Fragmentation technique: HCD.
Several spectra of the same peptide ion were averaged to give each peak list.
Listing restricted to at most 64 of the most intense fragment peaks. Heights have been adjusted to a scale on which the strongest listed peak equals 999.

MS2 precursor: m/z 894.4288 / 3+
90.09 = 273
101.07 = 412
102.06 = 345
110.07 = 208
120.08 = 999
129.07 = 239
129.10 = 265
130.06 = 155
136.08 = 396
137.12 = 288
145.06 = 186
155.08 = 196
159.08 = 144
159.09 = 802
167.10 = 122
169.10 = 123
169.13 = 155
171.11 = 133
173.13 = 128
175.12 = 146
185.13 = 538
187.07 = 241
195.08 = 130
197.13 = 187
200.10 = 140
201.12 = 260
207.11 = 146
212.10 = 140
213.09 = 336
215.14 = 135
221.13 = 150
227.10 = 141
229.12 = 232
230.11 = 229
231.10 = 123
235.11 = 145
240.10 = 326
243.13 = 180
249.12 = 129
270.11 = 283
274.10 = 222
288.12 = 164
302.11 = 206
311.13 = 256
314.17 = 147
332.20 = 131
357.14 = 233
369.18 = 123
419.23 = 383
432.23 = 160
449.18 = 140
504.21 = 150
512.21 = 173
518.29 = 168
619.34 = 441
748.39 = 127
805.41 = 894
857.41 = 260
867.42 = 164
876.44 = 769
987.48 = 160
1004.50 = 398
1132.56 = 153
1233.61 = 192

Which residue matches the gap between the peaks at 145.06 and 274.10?
The separation is 129.04, consistent with glutamate (E) at residue mass 129.04.

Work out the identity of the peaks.
120.08 → imm F
805.41 → y7
159.09 → imm W
876.44 → y8
185.13 → y1
619.34 → y5
101.07 → imm Q
1004.50 → y9
419.23 → y3
102.06 → imm E
213.09 → internal ET-H2O
270.11 → internal GET-H2O
201.12 → internal TV
187.07 → internal GE
129.07 → internal AG
357.14 → b4-H2O
229.12 → internal DL
230.11 → internal TQ
274.10 → b3
302.11 → internal WD
1233.61 → y11
145.06 → b2
243.13 → internal LE
518.29 → y4
288.12 → internal GET
1132.56 → y10
504.21 → b5-H2O
221.13 → internal TF-CO
207.11 → internal SF-CO
235.11 → internal SF
159.08 → internal GE-CO
212.10 → internal TQ-H2O
449.18 → internal FWD
200.10 → internal QA
215.14 → internal LE-CO
332.20 → y2
249.12 → internal TF
173.13 → internal TV-CO
748.39 → y6
231.10 → internal ET

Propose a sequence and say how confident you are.
SGETFWDLLEQAATQQAGETVSFR[+10.0083]
Match confidence: 99%

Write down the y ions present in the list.
y1, y2, y3, y4, y5, y6, y7, y8, y9, y10 and y11.